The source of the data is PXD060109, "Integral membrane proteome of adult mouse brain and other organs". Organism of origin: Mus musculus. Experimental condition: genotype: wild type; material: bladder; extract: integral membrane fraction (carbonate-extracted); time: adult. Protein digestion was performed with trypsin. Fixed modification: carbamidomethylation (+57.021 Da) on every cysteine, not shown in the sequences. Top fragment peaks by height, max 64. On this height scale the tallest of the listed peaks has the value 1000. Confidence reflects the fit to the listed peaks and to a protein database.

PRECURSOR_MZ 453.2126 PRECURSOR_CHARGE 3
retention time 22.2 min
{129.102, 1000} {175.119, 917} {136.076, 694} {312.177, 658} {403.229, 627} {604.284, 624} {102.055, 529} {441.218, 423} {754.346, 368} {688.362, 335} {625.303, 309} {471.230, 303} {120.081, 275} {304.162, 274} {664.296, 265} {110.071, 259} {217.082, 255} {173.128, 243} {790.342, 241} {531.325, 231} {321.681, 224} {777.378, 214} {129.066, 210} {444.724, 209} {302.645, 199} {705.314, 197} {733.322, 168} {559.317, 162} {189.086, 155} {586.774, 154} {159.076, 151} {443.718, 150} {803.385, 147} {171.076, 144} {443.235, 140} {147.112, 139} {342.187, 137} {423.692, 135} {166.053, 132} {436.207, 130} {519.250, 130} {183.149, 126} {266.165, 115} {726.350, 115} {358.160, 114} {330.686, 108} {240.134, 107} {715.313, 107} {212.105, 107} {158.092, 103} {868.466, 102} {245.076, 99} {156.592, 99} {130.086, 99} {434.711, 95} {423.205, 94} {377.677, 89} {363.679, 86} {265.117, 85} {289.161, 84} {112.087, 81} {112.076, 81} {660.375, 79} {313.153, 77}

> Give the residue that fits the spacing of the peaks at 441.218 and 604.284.
Gap of 163.066 observed, consistent with residue mass 163.063 for tyrosine (Y).

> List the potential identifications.
GQREPGEYEHR
ID confidence: firm, 99%

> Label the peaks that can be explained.
175.119 = y1; 136.076 = immonium Y; 312.177 = y2; 604.284 = y4; 102.055 = immonium E; 441.218 = y3; 754.346 = b7; 625.303 = b6; 471.230 = b4; 110.071 = immonium H; 790.342 = y6; 302.645 = y4 2+; 733.322 = y5; 586.774 = y9 2+; 443.235 = a4; 342.187 = b3; 726.350 = a7; 358.160 = y5-H2O 2+; 715.313 = y5-H2O; 212.105 = y3-H2O 2+; 158.092 = a2; 156.592 = y2 2+; 423.205 = y3-H2O; 377.677 = b7 2+; 112.087 = immonium R-NH3; 313.153 = b6 2+

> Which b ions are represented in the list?
b3, b4, b6 and b7.